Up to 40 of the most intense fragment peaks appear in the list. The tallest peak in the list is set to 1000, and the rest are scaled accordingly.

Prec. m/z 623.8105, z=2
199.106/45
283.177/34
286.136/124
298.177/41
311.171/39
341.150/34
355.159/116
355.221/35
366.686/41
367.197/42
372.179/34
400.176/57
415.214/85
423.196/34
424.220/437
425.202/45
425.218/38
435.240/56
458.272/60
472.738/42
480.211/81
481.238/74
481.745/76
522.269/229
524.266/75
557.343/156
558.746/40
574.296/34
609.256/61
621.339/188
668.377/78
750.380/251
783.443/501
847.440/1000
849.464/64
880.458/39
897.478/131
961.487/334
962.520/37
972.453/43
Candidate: GDINPEVSM(+15.99)IR
Estimated confidence: secure, 99%
Modified residues: oxidation on M9
Formula: C51H87N15O19S
Monoisotopic mass: 1245.6023 Da
Precursor error: +3.3 ppm
Matched intensity: 71%
Cleavages seen: 6 of 10
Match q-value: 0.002
Source protein: DNA-directed RNA polymerase II subunit RPB2 (RPB2, P08518)
Taxon: Saccharomyces cerevisiae
Observed mass: 1245.606 Da
Order not shown by the fragments: G1-I3, M9-R11
Fragment annotation: {"286.14": "b3", "311.17": "y5++", "366.69": "y6-H2O++", "400.18": "b4", "415.21": "y7-H2O++", "424.22": "y7++", "435.24": "y3", "458.27": "y4-CH4SO", "472.74": "y8-NH3++", "480.21": "b5-NH3", "481.24": "y8++", "481.75": "y8++ isotope", "522.27": "y4", "557.34": "y5-CH4SO", "609.26": "b6-NH3", "621.34": "y5", "750.38": "y6", "847.44": "y7", "897.48": "y8-CH4SO", "961.49": "y8"}

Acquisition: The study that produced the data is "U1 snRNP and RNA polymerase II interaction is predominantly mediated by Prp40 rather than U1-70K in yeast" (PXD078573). The material is from Saccharomyces cerevisiae. The study asks how yeast U1 snRNP binds RNA polymerase II, testing U1-70K mutants and Prp40. For mass spectrometry, purified yeast pol II was mixed with the Prp40 FF4-6 fragment and crosslinked. Crosslinked peptides were enriched by size-exclusion chromatography and fractions were analysed to map interaction sites. Pol II–Prp40 FF4-6 crosslinked with DSSO or SDA (UV), reduced, alkylated, Lys-C/Arg-C digested; SEC enrichment of crosslinked peptides, pooled fractions desalted; nanoElute C18 90 min gradient, timsTOF SCP positive-mode PASEF. MS/MS acquired on timsTOF SCP.